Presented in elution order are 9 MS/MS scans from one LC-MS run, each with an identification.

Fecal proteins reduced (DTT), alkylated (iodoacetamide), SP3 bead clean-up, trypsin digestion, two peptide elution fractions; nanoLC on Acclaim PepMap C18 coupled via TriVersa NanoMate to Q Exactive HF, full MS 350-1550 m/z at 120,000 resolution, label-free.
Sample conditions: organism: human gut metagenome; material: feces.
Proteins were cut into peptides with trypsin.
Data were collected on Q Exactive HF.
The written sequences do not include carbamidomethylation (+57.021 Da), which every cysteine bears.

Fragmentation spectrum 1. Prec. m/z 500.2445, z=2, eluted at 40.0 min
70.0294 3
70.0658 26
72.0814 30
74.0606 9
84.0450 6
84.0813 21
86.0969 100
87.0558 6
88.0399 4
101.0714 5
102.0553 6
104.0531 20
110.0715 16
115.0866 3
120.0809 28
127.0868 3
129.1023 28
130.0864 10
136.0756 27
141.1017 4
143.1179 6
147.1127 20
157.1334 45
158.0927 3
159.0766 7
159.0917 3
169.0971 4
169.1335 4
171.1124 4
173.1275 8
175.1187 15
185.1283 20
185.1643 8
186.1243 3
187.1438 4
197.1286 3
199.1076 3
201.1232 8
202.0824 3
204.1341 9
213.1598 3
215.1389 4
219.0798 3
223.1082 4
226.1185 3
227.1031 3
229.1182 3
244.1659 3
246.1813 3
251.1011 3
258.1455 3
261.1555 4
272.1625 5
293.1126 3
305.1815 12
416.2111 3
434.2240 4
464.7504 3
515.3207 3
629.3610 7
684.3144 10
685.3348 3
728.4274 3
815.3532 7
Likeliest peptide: ALMSYETGK
How sure: 99%
Monoisotopic mass: 998.4743 Da
Fragment matches:
74.0606 → imm. T
84.0450 → imm. E-H2O
84.0813 → imm. K-NH3
86.0969 → imm. L/I
102.0553 → imm. E
104.0531 → imm. M
129.1023 → y1-H2O
130.0864 → y1-NH3
136.0756 → imm. Y
147.1127 → y1
157.1334 → a2
159.0766 → internal TG
185.1283 → b2
186.1243 → y2-H2O
204.1341 → y2
219.0798 → internal MS
223.1082 → internal SY-CO
251.1011 → internal SY
293.1126 → internal YE
305.1815 → y3
416.2111 → y4-H2O
434.2240 → y4
684.3144 → y6
815.3532 → y7

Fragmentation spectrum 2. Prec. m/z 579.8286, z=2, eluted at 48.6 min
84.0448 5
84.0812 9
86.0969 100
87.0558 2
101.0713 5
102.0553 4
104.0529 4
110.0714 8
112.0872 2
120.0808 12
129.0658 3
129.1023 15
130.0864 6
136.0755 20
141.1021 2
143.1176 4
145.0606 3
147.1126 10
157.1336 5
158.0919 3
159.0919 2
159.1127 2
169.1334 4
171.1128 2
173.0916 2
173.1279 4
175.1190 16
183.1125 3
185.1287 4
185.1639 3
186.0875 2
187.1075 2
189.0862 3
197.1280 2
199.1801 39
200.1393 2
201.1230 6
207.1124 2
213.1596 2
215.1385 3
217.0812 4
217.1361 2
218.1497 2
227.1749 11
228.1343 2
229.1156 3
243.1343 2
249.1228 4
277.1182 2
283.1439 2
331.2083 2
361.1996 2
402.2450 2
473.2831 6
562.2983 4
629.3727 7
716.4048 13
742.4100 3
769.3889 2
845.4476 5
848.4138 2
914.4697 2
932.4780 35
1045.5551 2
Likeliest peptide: ILSESGVAAGVR
How sure: 99%
Monoisotopic mass: 1157.6404 Da
Fragment matches:
84.0448 → imm. E-H2O
86.0969 → imm. L/I
101.0713 → internal AG-CO
102.0553 → imm. E
112.0872 → imm. R-NH3
129.0658 → internal AG
143.1176 → internal VA-CO
145.0606 → internal SG
158.0919 → y1-NH3
171.1128 → internal VA
173.1279 → internal LS-CO
175.1190 → y1
183.1125 → internal LS-H2O
189.0862 → internal SE-CO
199.1801 → a2
201.1230 → internal LS
217.0812 → internal SE
227.1749 → b2
228.1343 → internal GVA
331.2083 → y3
402.2450 → y4
473.2831 → y5
629.3727 → y7
716.4048 → y8
845.4476 → y9
914.4697 → y10-H2O
932.4780 → y10
1045.5551 → y11

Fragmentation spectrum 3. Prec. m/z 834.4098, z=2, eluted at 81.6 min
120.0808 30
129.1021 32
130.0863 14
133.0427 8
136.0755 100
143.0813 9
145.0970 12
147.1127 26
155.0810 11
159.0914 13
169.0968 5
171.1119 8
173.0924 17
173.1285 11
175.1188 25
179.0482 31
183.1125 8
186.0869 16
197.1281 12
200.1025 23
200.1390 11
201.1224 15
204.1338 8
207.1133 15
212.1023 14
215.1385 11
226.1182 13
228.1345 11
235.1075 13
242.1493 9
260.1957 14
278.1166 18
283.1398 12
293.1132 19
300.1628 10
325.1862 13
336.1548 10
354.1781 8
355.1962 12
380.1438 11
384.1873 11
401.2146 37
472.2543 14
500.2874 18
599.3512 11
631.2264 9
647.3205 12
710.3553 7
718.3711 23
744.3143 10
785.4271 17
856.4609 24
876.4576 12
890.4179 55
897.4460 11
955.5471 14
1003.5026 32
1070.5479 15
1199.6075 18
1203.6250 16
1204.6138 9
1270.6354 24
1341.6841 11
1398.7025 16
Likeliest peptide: TSFESLLGDSANADIK
How sure: 90%
Monoisotopic mass: 1666.8050 Da
Fragment matches:
120.0808 → imm. F
129.1021 → y1-H2O
130.0863 → y1-NH3
147.1127 → y1
260.1957 → y2
336.1548 → b3
718.3711 → y7
890.4179 → y9
1003.5026 → y10
1203.6250 → y12

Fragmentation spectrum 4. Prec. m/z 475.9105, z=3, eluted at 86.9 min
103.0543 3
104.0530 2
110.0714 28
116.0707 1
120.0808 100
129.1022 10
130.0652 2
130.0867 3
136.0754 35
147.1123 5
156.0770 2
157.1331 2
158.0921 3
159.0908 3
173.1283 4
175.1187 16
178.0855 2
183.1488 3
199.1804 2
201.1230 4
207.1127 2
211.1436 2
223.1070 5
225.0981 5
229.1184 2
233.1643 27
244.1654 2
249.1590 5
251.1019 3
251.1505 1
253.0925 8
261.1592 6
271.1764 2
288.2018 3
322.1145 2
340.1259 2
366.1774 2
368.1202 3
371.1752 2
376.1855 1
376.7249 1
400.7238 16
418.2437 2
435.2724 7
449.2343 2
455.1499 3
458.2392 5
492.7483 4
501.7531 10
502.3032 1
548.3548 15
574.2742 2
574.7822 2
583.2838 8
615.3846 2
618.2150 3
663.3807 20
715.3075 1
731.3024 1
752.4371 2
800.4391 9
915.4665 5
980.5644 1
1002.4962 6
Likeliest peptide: FLYSDHDIFLR
How sure: 99%
Monoisotopic mass: 1424.7089 Da
Fragment matches:
110.0714 → imm. H
120.0808 → imm. F
136.0754 → imm. Y
158.0921 → y1-NH3
175.1187 → y1
201.1230 → internal DI-CO
223.1070 → internal YS-CO
225.0981 → internal DH-CO
229.1184 → internal DI
233.1643 → a2
251.1019 → internal YS
253.0925 → internal DH
261.1592 → b2
271.1764 → y2-NH3
288.2018 → y2
322.1145 → internal SDH-H2O
340.1259 → internal SDH
366.1774 → internal HDI
368.1202 → internal DHD
376.1855 → internal DIF
400.7238 → y6^2
418.2437 → y3-NH3
435.2724 → y3
449.2343 → y7-H2O^2
455.1499 → internal SDHD
458.2392 → y7^2
492.7483 → y8-H2O^2
501.7531 → y8^2
548.3548 → y4
574.2742 → y9-H2O^2
583.2838 → y9^2
663.3807 → y5
800.4391 → y6
915.4665 → y7
1002.4962 → y8

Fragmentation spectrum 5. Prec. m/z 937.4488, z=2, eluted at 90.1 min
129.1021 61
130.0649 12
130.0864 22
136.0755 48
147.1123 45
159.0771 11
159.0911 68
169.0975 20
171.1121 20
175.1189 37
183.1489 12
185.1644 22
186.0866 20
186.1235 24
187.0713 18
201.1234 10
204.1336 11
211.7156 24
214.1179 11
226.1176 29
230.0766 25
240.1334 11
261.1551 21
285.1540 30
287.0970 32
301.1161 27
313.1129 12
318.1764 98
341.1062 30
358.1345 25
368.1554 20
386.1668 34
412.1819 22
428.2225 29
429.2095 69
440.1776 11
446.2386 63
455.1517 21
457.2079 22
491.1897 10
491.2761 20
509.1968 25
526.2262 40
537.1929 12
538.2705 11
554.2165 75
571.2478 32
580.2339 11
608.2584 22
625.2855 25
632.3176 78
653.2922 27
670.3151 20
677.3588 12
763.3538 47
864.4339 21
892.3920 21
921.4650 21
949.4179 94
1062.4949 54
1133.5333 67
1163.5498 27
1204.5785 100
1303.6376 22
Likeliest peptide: VGNDANVAALGEMWQGGGK
How sure: 99%
Monoisotopic mass: 1872.8788 Da
Fragment matches:
129.1021 → a2
130.0864 → y1-NH3
147.1123 → y1
159.0771 → internal DA-CO
159.0911 → imm. W
171.1121 → internal VA
186.0866 → internal AN
186.1235 → y2-H2O
187.0713 → internal DA
204.1336 → y2
214.1179 → internal NV
230.0766 → internal ND
261.1551 → y3
285.1540 → internal ANV
287.0970 → internal GND
301.1161 → internal NDA
318.1764 → y4
358.1345 → internal GNDA
368.1554 → b4-H2O
386.1668 → b4
429.2095 → y5-NH3
440.1776 → b5-NH3
446.2386 → y5
457.2079 → b5
554.2165 → b6-NH3
571.2478 → b6
632.3176 → y6
653.2922 → b7-NH3
670.3151 → b7
763.3538 → y7
892.3920 → y8
949.4179 → y9
1062.4949 → y10
1133.5333 → y11
1204.5785 → y12
1303.6376 → y13

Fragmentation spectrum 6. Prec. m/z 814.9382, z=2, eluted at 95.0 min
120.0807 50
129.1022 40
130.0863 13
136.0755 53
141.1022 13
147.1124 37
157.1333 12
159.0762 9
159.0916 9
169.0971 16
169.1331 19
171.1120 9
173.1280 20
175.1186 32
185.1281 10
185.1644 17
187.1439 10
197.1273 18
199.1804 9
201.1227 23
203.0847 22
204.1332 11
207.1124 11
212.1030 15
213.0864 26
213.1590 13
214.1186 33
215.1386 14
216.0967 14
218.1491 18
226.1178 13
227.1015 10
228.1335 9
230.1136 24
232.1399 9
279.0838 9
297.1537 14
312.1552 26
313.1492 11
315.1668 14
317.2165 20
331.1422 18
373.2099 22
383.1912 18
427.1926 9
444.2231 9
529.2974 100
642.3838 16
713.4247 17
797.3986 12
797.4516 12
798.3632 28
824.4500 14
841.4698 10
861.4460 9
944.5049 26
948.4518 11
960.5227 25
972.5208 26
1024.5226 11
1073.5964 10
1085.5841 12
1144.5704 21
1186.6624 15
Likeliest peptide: VNTQTIMQALPDVAK
How sure: 99%
Monoisotopic mass: 1627.8603 Da
Fragment matches:
129.1022 → y1-H2O
130.0863 → y1-NH3
147.1124 → y1
201.1227 → y2-NH3
214.1186 → b2
218.1491 → y2
297.1537 → b3-H2O
312.1552 → internal PDV
315.1668 → b3
317.2165 → y3
331.1422 → internal MQA
383.1912 → internal PDVA
529.2974 → y5
642.3838 → y6
713.4247 → y7
824.4500 → y8-NH3
841.4698 → y8
972.5208 → y9
1085.5841 → y10
1186.6624 → y11

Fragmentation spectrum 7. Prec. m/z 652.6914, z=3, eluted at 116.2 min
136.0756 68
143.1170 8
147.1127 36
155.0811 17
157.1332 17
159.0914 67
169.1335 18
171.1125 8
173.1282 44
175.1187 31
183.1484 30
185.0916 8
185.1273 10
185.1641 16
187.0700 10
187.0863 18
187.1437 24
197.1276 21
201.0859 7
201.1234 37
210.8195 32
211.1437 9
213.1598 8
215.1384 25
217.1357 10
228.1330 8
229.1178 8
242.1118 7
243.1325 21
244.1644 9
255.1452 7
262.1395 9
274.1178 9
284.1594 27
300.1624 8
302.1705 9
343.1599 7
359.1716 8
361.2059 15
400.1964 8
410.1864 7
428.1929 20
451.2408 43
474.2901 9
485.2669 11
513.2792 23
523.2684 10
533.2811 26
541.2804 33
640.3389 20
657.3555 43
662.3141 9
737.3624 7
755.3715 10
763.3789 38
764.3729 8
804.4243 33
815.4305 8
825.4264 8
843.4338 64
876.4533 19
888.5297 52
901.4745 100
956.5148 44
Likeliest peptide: KAEGVTAWLVPGSWLVDK
How sure: 99%
Monoisotopic mass: 1955.0516 Da
Fragment matches:
147.1127 → y1
159.0914 → imm. W
185.0916 → b4-NH3^2
242.1118 → internal PGS
262.1395 → y2
359.1716 → internal TAW
361.2059 → y3
428.1929 → internal PGSW
451.2408 → y8^2
474.2901 → y4
485.2669 → b5
640.3389 → internal PGSWLV
657.3555 → b7
804.4243 → y7
825.4264 → b8-H2O
843.4338 → b8
901.4745 → y8
956.5148 → b9

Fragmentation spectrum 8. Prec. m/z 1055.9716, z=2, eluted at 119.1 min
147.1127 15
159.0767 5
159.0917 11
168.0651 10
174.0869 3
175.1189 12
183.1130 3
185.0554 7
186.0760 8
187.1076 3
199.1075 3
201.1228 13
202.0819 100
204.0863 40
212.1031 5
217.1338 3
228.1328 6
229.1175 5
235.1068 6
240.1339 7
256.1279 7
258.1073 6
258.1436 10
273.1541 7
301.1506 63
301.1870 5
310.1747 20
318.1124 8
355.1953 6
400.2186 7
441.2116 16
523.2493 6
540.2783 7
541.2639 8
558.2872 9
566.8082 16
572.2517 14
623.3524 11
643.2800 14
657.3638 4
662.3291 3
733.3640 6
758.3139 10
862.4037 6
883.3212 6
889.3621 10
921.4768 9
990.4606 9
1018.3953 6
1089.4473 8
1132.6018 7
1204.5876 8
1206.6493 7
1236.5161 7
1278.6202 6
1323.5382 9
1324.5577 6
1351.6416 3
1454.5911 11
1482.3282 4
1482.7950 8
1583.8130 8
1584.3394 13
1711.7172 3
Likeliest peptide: SNVVTGVMSFAEMDAMMYK
How sure: 99%
Monoisotopic mass: 2109.9243 Da
Fragment matches:
147.1127 → y1
159.0767 → internal TG
174.0869 → a2
183.1130 → internal VT-H2O
185.0554 → b2-NH3
201.1228 → internal VT
202.0819 → b2
235.1068 → internal SF
240.1339 → internal VTG-H2O
258.1436 → internal VTG
273.1541 → a3
301.1506 → b3
310.1747 → y2
318.1124 → internal MDA
400.2186 → b4
441.2116 → y3
540.2783 → b6-H2O
541.2639 → b6-NH3
558.2872 → b6
572.2517 → y4
657.3638 → b7
758.3139 → y6
889.3621 → y7
1018.3953 → y8
1089.4473 → y9
1236.5161 → y10
1323.5382 → y11
1454.5911 → y12
1711.7172 → y15

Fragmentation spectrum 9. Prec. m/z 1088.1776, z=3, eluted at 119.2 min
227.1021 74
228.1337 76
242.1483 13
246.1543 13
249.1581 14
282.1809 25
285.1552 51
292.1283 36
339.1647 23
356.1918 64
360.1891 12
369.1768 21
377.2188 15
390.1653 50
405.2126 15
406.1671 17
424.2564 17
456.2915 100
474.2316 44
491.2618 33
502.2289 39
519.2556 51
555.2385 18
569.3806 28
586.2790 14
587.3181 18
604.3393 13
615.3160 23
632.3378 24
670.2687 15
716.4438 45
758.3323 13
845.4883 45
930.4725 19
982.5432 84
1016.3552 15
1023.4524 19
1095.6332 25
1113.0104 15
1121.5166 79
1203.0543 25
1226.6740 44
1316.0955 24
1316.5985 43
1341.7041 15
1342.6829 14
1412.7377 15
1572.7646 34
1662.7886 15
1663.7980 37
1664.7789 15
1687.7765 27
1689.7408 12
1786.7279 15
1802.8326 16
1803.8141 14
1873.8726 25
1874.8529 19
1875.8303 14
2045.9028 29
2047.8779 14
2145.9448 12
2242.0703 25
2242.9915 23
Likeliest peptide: NIGAYIPEYPVGDADDCADMIHEFLPIAR
How sure: 99%
Monoisotopic mass: 3261.5111 Da
Fragment matches:
227.1021 → internal PE
228.1337 → b2
242.1483 → internal IGA
246.1543 → y2
282.1809 → internal PIA
285.1552 → b3
292.1283 → internal GAY
339.1647 → b4-NH3
356.1918 → b4
360.1891 → internal YPV
369.1768 → internal PVGD
390.1653 → internal PEY
405.2126 → internal IGAY
456.2915 → y4
491.2618 → a5
502.2289 → b5-NH3
519.2556 → b5
555.2385 → internal PVGDAD
569.3806 → y5
615.3160 → b6-NH3
632.3378 → b6
716.4438 → y6
845.4883 → y7
982.5432 → y8
1023.4524 → y18^2
1095.6332 → y9
1113.0104 → y20-NH3^2
1121.5166 → y20^2
1203.0543 → y21^2
1226.6740 → y10
1316.0955 → y23^2
1316.5985 → y23^2 M+1
1341.7041 → y11
1412.7377 → y12
1572.7646 → y13
1687.7765 → y14
1802.8326 → y15
1873.8726 → y16
2045.9028 → y18